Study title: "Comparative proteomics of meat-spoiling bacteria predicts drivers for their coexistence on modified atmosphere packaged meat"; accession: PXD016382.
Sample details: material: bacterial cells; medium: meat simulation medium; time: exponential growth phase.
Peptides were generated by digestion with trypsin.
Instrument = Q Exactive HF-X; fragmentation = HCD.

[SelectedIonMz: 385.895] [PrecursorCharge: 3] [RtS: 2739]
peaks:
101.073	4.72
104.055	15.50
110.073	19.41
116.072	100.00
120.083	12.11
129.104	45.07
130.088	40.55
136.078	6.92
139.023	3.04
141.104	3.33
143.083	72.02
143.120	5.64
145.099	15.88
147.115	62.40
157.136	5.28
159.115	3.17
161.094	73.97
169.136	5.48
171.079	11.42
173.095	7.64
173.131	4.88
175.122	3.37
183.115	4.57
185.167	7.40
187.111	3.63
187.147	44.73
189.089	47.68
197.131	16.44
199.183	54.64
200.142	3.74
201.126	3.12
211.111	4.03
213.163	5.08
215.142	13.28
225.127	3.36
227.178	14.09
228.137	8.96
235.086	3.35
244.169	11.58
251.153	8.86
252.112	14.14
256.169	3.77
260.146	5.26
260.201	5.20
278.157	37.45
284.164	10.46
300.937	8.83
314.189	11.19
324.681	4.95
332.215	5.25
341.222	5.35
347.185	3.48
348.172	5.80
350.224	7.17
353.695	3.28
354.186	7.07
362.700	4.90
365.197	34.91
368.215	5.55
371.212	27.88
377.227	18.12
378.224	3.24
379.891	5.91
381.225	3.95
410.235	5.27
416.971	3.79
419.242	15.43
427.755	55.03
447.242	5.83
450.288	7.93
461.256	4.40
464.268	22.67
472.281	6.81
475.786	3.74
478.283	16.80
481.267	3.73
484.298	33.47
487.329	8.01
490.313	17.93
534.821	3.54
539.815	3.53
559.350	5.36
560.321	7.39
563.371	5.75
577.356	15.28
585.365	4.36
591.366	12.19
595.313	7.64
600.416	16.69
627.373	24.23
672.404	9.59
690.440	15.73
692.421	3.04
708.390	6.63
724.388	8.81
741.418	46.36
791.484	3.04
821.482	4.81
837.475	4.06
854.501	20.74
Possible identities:
1) STLLNHLVMK: very high, 99%
Formula: C51H90N14O14S
Calculated monoisotopic mass: 1154.6482 Da
Bonds covered: 9 of 9
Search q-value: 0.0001
Neutral mass: 1154.663 Da
Residues whose order the peaks leave open: none
Peak assignments: y1 147.115, y2 278.157, y3 377.227, y4 490.313, y5 627.373, y5++ 314.189, y6 741.418, y6++ 371.212, y7 854.501, y7++ 427.755, y8++ 484.298, y9++ 534.821, b2 189.089, y1-H2O 129.104, y1-NH3 130.088, y2-H2O 260.146, y6-NH3 724.388, y6-NH3++ 362.700, y7-NH3 837.475, y7-NH3++ 419.242, y8-NH3++ 475.786, b2-H2O 171.079, b3-H2O 284.164, b6-H2O++ 324.681, b7-H2O++ 381.225, a2 161.094, p-H2O+++ 379.891, internal LV-CO 185.167, internal TL-CO 187.147, internal TL-H2O 197.131, internal LL-CO 199.183, internal LN-CO 200.142, internal LV 213.163, internal TL 215.142, internal LL 227.178, internal LN 228.137, internal HL 251.153, internal NH 252.112, internal LLN 341.222, internal HLV 350.224, internal LNH 365.197, internal NHLV 464.268, internal LLNH 478.283, internal HLVM 481.267, imm M 104.055, imm H 110.073